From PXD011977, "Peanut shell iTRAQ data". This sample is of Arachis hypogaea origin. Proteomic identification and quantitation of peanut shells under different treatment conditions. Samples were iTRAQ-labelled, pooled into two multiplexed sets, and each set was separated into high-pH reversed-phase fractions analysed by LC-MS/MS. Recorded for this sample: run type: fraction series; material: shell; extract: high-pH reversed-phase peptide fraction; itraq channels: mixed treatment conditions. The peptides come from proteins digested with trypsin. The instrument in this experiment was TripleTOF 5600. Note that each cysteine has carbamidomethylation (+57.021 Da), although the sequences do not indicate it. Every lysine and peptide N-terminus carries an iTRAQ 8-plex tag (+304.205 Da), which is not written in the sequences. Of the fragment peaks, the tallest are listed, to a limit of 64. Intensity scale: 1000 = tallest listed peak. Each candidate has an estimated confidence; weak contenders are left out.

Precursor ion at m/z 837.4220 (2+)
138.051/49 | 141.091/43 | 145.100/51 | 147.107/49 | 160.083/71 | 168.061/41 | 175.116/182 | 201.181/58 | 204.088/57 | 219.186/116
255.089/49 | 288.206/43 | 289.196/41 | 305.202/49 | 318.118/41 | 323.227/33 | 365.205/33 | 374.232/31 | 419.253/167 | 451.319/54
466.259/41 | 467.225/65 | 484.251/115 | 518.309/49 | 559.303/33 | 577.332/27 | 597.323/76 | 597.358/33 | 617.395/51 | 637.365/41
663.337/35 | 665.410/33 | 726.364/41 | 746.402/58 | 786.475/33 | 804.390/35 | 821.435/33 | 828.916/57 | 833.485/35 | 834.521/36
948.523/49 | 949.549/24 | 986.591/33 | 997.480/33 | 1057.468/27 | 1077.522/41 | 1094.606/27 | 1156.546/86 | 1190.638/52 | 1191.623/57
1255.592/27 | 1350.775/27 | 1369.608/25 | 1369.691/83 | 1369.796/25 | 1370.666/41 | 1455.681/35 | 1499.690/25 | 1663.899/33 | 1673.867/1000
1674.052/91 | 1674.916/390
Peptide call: NVVESDELPPDR [high]
Modifications: only the fixed ones | Chemical formula: C64[13C]7H116N19[15N]O26 | Calculated mass: 1672.8575 Da | Mass error: -16.7 ppm | Share of listed intensity explained: 23% | Bonds covered: 7 of 11 | Order taken from the database: E4-D6, P9-D11
Peak labels: {"175.116": "y1 +R", "484.251": "y4 +PPD", "597.323": "y5 +L", "726.364": "y6 +E", "1057.468": "y9 +ESD", "1156.546": "y10 +V", "1255.592": "y11 +V", "419.253": "b1 +N", "518.309": "b2 +V", "617.395": "b3 +V", "1077.522": "b7", "1190.638": "b8 +L", "467.225": "y4-NH3", "828.916": "p-NH3^2"}